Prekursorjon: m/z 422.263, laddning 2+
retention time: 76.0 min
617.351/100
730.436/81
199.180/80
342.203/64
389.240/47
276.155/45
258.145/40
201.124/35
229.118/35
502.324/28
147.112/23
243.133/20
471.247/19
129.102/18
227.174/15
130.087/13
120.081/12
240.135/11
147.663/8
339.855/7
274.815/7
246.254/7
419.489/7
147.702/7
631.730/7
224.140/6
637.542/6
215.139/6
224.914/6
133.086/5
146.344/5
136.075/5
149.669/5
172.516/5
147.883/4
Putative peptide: ILDILEK (50%); else ILDLIEK (50%)
Precursor neutral mass: 842.511 Da
Peak identities (first sequence):
129.102: y1-H2O+
130.087: y1-NH3+
147.112: y1+
199.180: a2+
201.124: internal LD-CO
215.139: internal LE-CO
227.174: b2+
229.118: internal LD
243.133: internal LE
258.145: y2-H2O+
276.155: y2+
342.203: b3+
389.240: y3+
471.247: internal DILE
502.324: y4+
617.351: y5+
730.436: y6+

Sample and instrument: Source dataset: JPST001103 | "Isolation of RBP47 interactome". The sample derives from Arabidopsis thaliana. The study asks whether the stress granule protein TSN acts as a scaffold for stress granule composition in Arabidopsis. GFP-RBP47 protein complexes were immunoprecipitated from leaves of wild-type and tsn1 tsn2 double knockout plants under normal (23°C) or heat stress (39°C, 60 min) conditions. Free-GFP plants were the control, with two biological replicates. Leaf extracts immunoprecipitated with anti-GFP magnetic beads (µMACS), on-bead trypsin digestion, stage-tip desalting; nanoLC C18 (Waters BEH, 25 cm) on Orbitrap Eclipse, DDA HCD, label-free iBAQ quantification in MaxQuant. Sample conditions: material: leaf; extract: anti-GFP immunoprecipitate, on-bead tryptic digest. The digest was prepared with trypsin.